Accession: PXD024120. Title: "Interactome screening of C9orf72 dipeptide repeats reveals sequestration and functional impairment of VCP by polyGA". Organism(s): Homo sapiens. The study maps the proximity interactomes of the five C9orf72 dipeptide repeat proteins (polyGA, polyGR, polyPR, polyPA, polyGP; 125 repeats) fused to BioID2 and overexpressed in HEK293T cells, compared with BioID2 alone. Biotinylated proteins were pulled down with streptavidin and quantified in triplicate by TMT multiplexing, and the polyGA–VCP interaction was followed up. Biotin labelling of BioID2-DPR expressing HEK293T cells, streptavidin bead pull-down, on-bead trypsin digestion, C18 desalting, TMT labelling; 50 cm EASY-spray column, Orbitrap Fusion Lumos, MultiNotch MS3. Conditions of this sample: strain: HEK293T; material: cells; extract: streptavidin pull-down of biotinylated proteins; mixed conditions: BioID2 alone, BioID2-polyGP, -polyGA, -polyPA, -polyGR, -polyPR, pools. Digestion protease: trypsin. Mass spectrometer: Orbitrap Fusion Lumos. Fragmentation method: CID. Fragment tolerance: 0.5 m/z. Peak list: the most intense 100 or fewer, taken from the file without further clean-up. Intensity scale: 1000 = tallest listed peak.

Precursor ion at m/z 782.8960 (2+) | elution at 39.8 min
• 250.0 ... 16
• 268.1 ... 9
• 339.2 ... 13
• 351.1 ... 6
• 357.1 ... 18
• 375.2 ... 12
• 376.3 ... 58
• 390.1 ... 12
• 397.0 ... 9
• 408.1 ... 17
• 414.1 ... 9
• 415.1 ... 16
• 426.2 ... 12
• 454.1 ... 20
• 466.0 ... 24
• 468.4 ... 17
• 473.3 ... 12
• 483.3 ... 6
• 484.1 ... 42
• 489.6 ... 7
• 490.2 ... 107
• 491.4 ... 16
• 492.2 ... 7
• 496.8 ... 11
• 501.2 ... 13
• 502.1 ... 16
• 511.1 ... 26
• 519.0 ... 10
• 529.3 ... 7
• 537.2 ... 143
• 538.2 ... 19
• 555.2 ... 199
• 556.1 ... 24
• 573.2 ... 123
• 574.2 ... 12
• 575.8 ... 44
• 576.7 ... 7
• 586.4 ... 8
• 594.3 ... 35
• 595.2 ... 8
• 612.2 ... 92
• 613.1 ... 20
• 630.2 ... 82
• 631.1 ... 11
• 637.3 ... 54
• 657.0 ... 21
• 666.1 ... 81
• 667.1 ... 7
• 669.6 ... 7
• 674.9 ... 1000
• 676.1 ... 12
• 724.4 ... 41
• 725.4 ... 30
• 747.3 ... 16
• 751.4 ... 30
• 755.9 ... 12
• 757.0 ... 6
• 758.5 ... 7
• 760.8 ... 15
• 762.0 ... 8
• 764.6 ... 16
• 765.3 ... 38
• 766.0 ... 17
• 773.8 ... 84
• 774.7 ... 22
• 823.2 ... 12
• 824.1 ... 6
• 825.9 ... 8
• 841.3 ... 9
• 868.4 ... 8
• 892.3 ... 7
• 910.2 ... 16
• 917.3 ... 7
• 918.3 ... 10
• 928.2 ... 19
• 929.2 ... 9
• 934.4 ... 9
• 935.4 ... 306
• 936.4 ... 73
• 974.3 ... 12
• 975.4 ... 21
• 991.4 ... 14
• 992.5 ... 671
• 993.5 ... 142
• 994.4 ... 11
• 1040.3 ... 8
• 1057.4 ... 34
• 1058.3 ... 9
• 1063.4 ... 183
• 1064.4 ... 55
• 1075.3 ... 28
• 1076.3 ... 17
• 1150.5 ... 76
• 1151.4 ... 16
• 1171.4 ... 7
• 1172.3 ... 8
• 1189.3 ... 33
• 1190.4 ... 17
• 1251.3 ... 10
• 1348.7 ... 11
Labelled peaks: 376.3 is y1, 490.2 is y2, 637.3 is y3, 724.4 is y4, 935.4 is y6, 992.5 is y7, 1063.4 is y8, 1150.5 is y9, 575.8 is y9 2+, 674.9 is y11 2+, 573.2 is b6, 630.2 is b7, 1075.3 is b11, 1189.3 is b12, 975.4 is y7-NH3, 484.1 is b5-H2O, 555.2 is b6-H2O, 612.2 is b7-H2O, 1057.4 is b11-H2O, 773.8 is precursor-H2O 2+, 491.4 is y2 M+1, 556.1 is b6-H2O M+1, 574.2 is b6 M+1, 613.1 is b7-H2O M+1, 631.1 is b7 M+1, 936.4 is y6 M+1, 993.5 is y7 M+1, 1058.3 is b11-H2O M+1, 1064.4 is y8 M+1, 1076.3 is b11 M+1, 1151.4 is y9 M+1, 1190.4 is b12 M+1
Best hit: DTPTSAGPNSFNK[+229.1629] [almost certain, 99%]
Modified residues: a TMT 6/10/11-plex tag on K13; Theoretical neutral mass: 1563.7732 Da; Mass error: +2.7 ppm; Share of listed intensity explained: 77%; Bonds covered: 9 of 12; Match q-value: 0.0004; Protein match: PEST proteolytic signal-containing nuclear protein (PCNP, Q8WW12); Measured neutral mass: 1563.777 Da; Order not shown by the fragments: D1-T2, P3-T4, P8-N9